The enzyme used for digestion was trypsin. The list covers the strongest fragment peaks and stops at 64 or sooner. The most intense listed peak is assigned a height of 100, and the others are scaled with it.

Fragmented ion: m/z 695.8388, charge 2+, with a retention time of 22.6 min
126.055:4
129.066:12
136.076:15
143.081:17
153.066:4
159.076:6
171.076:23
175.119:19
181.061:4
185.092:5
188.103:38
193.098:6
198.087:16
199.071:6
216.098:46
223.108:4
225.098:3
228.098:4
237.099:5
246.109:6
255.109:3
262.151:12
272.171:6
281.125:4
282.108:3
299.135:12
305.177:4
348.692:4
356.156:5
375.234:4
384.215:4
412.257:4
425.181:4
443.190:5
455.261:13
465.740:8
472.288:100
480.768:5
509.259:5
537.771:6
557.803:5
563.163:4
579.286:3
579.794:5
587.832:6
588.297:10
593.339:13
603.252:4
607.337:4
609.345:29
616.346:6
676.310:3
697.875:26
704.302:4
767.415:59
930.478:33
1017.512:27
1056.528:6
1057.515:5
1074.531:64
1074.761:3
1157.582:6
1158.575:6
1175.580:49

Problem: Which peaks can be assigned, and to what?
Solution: 175.119 = y1 +R; 262.151 = y2 +S; 375.234 = y3 +L; 472.288 = y4 +P; 609.345 = y5 +H; 348.692 = y6^2 +S; 767.415 = y7 +A; 384.215 = y7^2; 930.478 = y8 +Y; 465.740 = y8^2; 1017.512 = y9 +S; 509.259 = y9^2; 1074.531 = y10 +G; 537.771 = y10^2; 1175.580 = y11 +T; 588.297 = y11^2; 216.098 = b2 +NT; 455.261 = y4-17; 1056.528 = y10-18; 1057.515 = y10-17; 579.286 = y11-18^2; 198.087 = b2-18; 199.071 = b2-17; 299.135 = b3-18; 356.156 = b4-18; 443.190 = b5-18; 188.103 = a2; 159.076 = internal TG; 225.098 = internal SH; 228.098 = internal TGS-18; 246.109 = internal TGS; 136.076 = Imm-Y

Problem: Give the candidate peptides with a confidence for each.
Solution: {"NTTGSYASHPLSR": "99%"}

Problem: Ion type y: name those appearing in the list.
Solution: y1, y2, y3, y4, y5, y6, y7, y8, y9, y10 and y11.

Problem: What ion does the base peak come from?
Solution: That's y4 at m/z 472.288, in other words the last 4 residues (PLSR), charge 1+.

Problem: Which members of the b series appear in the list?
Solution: b2.

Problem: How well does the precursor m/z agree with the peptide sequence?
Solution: Calculated m/z: 695.8391; error: -0.5 ppm.